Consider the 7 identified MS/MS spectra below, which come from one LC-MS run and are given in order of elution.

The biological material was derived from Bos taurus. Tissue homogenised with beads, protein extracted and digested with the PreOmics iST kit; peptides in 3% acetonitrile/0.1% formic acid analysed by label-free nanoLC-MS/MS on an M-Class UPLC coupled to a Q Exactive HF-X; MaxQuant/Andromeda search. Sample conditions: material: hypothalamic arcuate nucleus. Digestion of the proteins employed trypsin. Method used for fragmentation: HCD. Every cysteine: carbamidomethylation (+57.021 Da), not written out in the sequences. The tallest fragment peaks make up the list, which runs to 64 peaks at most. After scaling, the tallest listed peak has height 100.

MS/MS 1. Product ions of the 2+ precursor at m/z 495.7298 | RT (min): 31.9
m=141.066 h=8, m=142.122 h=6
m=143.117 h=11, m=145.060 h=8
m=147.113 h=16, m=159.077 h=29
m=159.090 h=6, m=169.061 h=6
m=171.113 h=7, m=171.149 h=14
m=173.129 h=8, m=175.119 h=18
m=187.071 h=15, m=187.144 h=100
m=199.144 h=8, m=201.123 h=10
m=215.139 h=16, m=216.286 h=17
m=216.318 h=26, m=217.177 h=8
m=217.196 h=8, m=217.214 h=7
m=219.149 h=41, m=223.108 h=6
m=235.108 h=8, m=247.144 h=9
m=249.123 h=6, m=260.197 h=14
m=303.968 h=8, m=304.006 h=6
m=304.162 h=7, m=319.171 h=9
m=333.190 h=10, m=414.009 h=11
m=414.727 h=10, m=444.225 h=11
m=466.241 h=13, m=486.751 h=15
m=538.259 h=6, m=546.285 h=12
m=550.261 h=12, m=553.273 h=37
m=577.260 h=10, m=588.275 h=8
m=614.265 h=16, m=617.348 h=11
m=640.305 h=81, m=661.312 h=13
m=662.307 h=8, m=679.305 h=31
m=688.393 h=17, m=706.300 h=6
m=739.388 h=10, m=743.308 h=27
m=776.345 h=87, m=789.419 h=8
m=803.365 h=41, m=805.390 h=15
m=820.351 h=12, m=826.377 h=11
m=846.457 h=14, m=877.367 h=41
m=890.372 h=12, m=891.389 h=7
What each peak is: 147.113 -> y1 | 333.190 -> y2 | 577.260 -> y4 | 706.300 -> y5 | 820.351 -> y6 | 877.367 -> y7 | 171.113 -> b2 | 444.225 -> y3-H2O | 143.117 -> a2 | 159.090 -> imm. W
Best candidate: LGNEDEWK
Confidence in the match: 0.90
Also possible: n/a
Elemental formula: C43H63N11O16; Calculated monoisotopic mass: 989.4454 Da; Mass error: -0.4 ppm; Share of listed intensity explained: 12%; Bonds covered: 6 of 7; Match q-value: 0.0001; Neutral mass: 989.445 Da; Order not fixed by the main ion series: D5-E6
Looks chimeric with: DAYSSFGSR/2 at m/z 495.22, with 175.119 -> y1 | 187.071 -> b2 | 319.171 -> y3 | 466.241 -> y4 | 553.273 -> y5 | 640.305 -> y6 | 803.365 -> y7

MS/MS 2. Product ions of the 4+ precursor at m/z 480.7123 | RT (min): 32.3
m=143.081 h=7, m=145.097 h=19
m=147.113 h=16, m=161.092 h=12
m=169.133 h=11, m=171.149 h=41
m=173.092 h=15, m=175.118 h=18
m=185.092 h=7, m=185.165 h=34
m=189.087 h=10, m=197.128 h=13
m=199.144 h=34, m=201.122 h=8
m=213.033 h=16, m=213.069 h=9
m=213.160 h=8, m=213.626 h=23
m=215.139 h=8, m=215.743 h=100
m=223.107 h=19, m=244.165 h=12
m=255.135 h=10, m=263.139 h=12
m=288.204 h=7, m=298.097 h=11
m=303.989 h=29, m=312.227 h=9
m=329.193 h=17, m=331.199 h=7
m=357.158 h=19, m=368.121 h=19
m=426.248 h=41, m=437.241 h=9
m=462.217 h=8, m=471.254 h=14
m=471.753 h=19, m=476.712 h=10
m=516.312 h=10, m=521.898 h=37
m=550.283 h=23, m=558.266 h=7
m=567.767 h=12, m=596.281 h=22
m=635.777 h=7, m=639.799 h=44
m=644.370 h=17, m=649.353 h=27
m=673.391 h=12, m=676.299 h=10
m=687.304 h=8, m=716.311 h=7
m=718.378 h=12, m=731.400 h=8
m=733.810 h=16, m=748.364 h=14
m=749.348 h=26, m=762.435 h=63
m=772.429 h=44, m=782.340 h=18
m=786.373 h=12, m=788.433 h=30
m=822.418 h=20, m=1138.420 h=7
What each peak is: 175.118 -> y1 | 329.193 -> y3 | 426.248 -> y4 | 213.626 -> y4++ | 676.299 -> y11++ | 733.810 -> y12++ | 782.340 -> y13++ | 521.898 -> y13+++ | 357.158 -> b3
Best candidate: CPVPDESFHCQHPPGR
Confidence in the match: 0.90
Also possible: n/a
Elemental formula: C81H118N26O25S2; Calculated monoisotopic mass: 1918.8203 Da; Mass error: -0.1 ppm; Share of listed intensity explained: 17%; Bonds covered: 6 of 15; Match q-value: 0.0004; Neutral mass: 1918.820 Da; Order not fixed by the main ion series: C1-V3, E6-H12, P14-G15

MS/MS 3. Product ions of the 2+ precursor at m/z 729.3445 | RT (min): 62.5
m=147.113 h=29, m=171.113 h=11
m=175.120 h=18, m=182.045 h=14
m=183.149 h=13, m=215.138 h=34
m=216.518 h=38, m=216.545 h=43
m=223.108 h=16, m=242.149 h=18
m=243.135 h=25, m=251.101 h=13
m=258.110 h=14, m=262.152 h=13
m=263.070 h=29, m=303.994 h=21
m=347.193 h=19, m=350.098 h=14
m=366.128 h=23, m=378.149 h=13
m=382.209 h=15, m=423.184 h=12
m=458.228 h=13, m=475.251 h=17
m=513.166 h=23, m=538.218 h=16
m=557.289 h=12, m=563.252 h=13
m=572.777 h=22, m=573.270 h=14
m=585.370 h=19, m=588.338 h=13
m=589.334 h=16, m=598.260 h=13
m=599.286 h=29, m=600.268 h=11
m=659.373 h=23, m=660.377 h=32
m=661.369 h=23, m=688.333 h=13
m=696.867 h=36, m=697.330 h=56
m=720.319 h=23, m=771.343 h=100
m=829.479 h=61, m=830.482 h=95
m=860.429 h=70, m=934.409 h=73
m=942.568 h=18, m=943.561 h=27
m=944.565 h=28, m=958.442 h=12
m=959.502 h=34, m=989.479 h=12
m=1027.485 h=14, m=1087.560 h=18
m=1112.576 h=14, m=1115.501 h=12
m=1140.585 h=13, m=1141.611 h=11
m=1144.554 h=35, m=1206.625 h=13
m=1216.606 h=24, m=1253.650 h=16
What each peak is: 175.120 -> y1 | 771.343 -> y7 | 934.409 -> y8 | 1144.554 -> y10 | 572.777 -> y10++
Best candidate: AAGGGPLYGDGYGFR
Confidence in the match: 0.90
Also possible: n/a
Elemental formula: C66H92N18O20; Calculated monoisotopic mass: 1456.6735 Da; Mass error: +0.6 ppm; Share of listed intensity explained: 16%; Bonds covered: 4 of 14; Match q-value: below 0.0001; Neutral mass: 1456.674 Da; Order not fixed by the main ion series: A1-G5, P6-L7, G9-F14
Looks chimeric with: YSDM(ox)IVAAIQAEK/2 at m/z 727.86, with 147.113 -> y1 | 251.101 -> b2 | 347.193 -> y3 | 366.128 -> b3 | 475.251 -> y4 | 513.166 -> b4 | 588.338 -> y5 | 659.373 -> y6 | 829.479 -> y8 | 942.568 -> y9

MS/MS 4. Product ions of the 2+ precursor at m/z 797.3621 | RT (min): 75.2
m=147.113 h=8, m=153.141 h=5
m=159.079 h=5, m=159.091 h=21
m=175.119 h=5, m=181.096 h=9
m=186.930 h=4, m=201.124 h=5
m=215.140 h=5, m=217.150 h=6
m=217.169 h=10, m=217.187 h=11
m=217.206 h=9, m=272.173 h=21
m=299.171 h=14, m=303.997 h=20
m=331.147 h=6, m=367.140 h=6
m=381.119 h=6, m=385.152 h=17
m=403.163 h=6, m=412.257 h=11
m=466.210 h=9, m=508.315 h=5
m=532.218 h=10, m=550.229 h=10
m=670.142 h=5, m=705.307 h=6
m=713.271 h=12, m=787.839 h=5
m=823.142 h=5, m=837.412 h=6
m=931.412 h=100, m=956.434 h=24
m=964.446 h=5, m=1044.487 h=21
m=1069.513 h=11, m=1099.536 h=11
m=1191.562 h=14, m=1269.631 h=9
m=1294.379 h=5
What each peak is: 175.119 -> y1 | 705.307 -> y6 | 931.412 -> y8 | 466.210 -> y8++ | 1044.487 -> y9 | 1191.562 -> y10 | 403.163 -> b3 | 550.229 -> b4 | 385.152 -> b3-H2O | 532.218 -> b4-H2O | 159.091 -> imm. W
Best candidate: ESWFLPEEEANSR
Confidence in the match: 0.90
Also possible: n/a
Elemental formula: C70H100N18O25; Calculated monoisotopic mass: 1592.7107 Da; Mass error: -0.7 ppm; Share of listed intensity explained: 46%; Bonds covered: 5 of 12; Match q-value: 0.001; Neutral mass: 1592.710 Da; Order not fixed by the main ion series: E1-W3, P6-E7, E8-S12
Looks chimeric with: NALLLLPEDQQDPK/2 at m/z 797.43, with 147.113 -> y1 | 299.171 -> b3 | 412.257 -> b4 | 956.434 -> y8 | 1069.513 -> y9

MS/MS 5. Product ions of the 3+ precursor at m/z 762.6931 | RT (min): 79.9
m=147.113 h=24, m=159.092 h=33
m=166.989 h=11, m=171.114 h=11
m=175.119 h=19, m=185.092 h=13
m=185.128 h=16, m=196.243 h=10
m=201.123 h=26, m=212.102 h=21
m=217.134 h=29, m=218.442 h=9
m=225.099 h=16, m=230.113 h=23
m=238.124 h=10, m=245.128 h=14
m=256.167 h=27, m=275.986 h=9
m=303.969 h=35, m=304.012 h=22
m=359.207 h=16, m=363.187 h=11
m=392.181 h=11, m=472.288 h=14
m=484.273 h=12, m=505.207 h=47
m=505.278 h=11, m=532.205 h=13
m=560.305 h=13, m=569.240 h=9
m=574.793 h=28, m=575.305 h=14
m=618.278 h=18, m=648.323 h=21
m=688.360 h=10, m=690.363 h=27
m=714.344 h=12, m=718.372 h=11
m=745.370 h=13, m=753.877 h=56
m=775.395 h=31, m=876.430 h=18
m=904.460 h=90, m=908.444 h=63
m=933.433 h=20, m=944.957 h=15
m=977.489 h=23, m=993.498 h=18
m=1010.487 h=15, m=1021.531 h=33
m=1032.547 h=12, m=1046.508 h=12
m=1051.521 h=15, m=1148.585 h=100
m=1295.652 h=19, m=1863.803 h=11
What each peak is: 147.113 -> y1 | 560.305 -> y5 | 718.372 -> y7 | 775.395 -> y8 | 876.430 -> y9 | 977.489 -> y10 | 185.128 -> b2 | 256.167 -> b3 | 484.273 -> b5
Best candidate: ALALDPCEEYFTTGSAEGNIK
Confidence in the match: 0.90
Also possible: n/a
Elemental formula: C99H152N24O36S; Calculated monoisotopic mass: 2285.0522 Da; Mass error: +2.3 ppm; Share of listed intensity explained: 14%; Bonds covered: 9 of 20; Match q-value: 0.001; Neutral mass: 2285.057 Da; Order not fixed by the main ion series: A1-L2, L4-D5, P6-F11, S15-A16, E17-I20

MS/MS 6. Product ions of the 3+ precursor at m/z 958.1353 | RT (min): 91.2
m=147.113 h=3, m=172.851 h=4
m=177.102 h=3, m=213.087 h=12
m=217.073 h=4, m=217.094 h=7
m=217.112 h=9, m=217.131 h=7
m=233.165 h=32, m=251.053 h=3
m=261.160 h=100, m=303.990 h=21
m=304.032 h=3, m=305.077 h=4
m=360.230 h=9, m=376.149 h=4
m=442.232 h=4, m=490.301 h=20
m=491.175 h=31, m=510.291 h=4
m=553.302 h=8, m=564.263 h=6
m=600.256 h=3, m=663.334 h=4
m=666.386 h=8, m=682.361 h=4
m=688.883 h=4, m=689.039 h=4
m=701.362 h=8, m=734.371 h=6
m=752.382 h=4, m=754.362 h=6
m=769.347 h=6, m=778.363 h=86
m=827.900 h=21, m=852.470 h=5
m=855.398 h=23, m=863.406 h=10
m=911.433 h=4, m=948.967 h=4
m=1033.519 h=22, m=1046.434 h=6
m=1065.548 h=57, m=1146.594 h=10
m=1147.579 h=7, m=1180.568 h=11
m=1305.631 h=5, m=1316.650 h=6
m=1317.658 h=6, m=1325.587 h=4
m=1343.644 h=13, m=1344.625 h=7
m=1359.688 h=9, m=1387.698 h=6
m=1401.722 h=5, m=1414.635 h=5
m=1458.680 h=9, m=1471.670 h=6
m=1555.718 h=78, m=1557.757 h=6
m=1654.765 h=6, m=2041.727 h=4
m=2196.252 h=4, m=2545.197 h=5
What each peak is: 147.113 -> y1 | 564.263 -> y6 | 663.334 -> y7 | 734.371 -> y8 | 863.406 -> y9 | 1033.519 -> y11 | 1146.594 -> y12 | 1401.722 -> y15 | 701.362 -> y15++ | 553.302 -> b6 | 666.386 -> b7 | 852.470 -> b9 | 1414.635 -> b14 | 1471.670 -> b15 | 1325.587 -> b13-H2O
Best candidate: VGEPGLLSVDCSEAGPGTLGLEAVSDSGAK
Confidence in the match: 0.90
Also possible: n/a
Elemental formula: C120H198N32O47S; Calculated monoisotopic mass: 2871.3808 Da; Mass error: +1.1 ppm; Share of listed intensity explained: 14%; Bonds covered: 12 of 29; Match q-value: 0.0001; Neutral mass: 2871.384 Da; Order not fixed by the main ion series: V1-L6, S8-V9, D10-A14, P16-T18, G20-L21, S25-A29

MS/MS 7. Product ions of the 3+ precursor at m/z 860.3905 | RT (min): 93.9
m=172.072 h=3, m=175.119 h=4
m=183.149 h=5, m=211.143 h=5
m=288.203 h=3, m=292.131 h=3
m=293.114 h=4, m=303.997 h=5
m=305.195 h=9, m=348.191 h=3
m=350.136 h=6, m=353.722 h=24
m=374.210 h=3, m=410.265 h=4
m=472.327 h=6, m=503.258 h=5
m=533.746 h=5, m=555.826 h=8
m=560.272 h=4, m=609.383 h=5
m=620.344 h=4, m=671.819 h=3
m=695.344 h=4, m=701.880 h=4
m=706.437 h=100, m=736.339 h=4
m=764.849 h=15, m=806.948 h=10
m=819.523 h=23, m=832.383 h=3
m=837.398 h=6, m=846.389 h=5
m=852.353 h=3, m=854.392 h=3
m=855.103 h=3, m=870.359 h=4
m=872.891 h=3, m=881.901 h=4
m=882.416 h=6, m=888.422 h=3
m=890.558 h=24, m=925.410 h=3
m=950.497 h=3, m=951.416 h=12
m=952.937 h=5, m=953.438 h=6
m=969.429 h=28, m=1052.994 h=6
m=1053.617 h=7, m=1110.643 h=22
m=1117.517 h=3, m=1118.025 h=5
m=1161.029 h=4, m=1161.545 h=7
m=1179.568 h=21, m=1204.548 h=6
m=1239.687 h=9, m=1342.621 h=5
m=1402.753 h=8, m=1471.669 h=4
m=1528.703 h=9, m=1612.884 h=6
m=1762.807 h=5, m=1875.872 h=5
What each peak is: 348.191 -> y3 | 888.422 -> y14++ | 952.937 -> y15++ | 1052.994 -> y17++ | 1117.517 -> y18++ | 1161.029 -> y19++ | 1204.548 -> y20++ | 172.072 -> b2 | 854.392 -> precursor-H2O+++ | 953.438 -> y15++ iso1 | 1118.025 -> y18++ iso1
Best candidate: GNSSESIEAIRDYEEEFFQNSK
Confidence in the match: 0.90
Also possible: n/a
Elemental formula: C110H163N29O43; Calculated monoisotopic mass: 2578.1460 Da; Mass error: +1.4 ppm; Share of listed intensity explained: 9%; Bonds covered: 7 of 21; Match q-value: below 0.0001; Neutral mass: 2578.150 Da; Order not fixed by the main ion series: G1-N2, S6-I7, A9-Q19, N20-K22